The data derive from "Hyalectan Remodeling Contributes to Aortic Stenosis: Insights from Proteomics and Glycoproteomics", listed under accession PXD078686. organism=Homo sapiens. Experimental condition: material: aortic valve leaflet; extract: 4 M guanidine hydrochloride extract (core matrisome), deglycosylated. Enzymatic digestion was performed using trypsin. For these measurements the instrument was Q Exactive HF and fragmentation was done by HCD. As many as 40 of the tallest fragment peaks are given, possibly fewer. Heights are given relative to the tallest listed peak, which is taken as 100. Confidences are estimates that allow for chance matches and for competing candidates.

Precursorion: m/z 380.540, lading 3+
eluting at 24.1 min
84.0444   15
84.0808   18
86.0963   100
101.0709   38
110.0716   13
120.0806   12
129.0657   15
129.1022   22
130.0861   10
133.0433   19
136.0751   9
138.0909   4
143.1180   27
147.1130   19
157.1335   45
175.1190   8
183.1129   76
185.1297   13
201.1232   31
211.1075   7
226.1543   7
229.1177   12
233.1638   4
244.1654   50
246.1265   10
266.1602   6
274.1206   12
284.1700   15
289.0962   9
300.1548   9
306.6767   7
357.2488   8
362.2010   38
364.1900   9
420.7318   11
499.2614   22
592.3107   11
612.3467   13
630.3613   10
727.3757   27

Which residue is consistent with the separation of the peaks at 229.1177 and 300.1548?
gap=71.0371; residue=alanine (A); residue mass=71.0371

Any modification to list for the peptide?
No, there is none to report.

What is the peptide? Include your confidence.
EVALDLSQHK (0.99)

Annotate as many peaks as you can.
imm. E-H2O: 84.0444
imm. K-NH3: 84.0808
imm. L/I: 86.0963
imm. Q: 101.0709
imm. H: 110.0716
y1-H2O: 129.1022
y1-NH3: 130.0861
y1: 147.1130
a2: 201.1232
b2-H2O: 211.1075
b2: 229.1177
y2-H2O: 266.1602
y2: 284.1700
b3: 300.1548
y5^2: 306.6767
y6^2: 364.1900
y7^2: 420.7318
y4: 499.2614
y5: 612.3467
y6: 727.3757

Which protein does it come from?
Sulfhydryl oxidase 1 (QSOX1, O00391), residues 202 to 211.